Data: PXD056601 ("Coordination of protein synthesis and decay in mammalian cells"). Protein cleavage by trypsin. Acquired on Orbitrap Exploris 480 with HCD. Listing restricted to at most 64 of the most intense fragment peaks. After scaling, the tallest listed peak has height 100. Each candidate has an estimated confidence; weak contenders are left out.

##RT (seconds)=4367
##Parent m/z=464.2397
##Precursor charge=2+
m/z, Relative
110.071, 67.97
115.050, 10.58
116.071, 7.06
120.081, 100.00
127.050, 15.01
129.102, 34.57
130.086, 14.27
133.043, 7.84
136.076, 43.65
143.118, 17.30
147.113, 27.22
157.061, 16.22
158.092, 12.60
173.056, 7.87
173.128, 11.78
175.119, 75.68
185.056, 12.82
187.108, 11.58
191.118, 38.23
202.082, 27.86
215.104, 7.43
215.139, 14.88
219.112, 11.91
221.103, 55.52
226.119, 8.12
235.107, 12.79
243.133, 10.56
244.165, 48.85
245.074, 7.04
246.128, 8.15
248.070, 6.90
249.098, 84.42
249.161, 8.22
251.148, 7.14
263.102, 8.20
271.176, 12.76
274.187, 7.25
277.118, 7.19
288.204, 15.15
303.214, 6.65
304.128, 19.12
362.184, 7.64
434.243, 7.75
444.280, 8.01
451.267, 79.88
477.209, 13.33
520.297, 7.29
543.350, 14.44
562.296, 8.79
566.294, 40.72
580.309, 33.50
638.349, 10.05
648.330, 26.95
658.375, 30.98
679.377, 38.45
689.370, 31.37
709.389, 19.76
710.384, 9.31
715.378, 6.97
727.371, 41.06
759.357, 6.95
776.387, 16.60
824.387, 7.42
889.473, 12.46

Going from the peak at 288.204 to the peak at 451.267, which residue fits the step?
The gap amounts to 163.063; the matching residue is tyrosine (Y) at residue mass 163.063.

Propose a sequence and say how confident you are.
[-17.0265]-QHLDYIR
How sure: high

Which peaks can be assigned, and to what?
  110.071 imm. H
  136.076 imm. Y
  158.092 y1-NH3
  175.119 y1
  221.103 a2
  249.098 b2
  271.176 y2-NH3
  288.204 y2
  362.184 b3
  434.243 y3-NH3
  451.267 y3
  477.209 b4
  566.294 y4
  679.377 y5

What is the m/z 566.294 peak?
The ion at m/z 566.294 is y4, corresponding to the last 4 residues (DYIR), charge 1+.

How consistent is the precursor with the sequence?
Theoretical m/z 464.2378; mass error +4.1 ppm.

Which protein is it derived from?
Trans-L-3-hydroxyproline dehydratase (L3hypdh, Q9CXA2), residues 56 to 62.